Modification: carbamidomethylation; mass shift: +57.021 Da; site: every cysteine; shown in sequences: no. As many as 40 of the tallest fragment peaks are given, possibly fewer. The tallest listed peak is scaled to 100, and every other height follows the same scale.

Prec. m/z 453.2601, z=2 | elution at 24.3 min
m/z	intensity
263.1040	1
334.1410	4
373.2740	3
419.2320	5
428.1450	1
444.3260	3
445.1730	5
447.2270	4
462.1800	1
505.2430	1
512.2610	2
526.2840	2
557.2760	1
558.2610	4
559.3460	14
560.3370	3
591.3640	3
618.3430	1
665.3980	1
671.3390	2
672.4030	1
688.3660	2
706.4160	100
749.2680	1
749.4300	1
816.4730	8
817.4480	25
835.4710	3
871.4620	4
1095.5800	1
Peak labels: 373.2740 [y3 +LIK], 444.3260 [y4 +A], 559.3460 [y5 +D], 706.4160 [y6 +F], 816.4730 [y7-H2O], 817.4480 [y7-NH3], 445.1730 [b4-NH3], 263.1040 [int FD], 334.1410 [int FDA], 447.2270 [int FDAL]
ID: AQFDALIK
Confidence: 0.98
Mods: none
Calculated mass: 904.5018 Da
Mass error: +4.2 ppm
Matched intensity: 80%
Bond coverage: 4 of 7
Neutral mass: 904.506 Da

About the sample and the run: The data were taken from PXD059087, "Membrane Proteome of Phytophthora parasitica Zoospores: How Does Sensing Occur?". The biological source of the sample is Phytophthora nicotianae. Conditions of this sample: material: zoospore flagella membrane fraction; time: zoospore stage; medium: V8 liquid medium, then 2% water agar for 7 days, zoospores released in water; extract: membrane-enriched (Mem-PER), SDS-PAGE gel band in-gel tryptic digest. The protein sample was treated with trypsin for digestion. The instrument in this experiment was timsTOF Pro.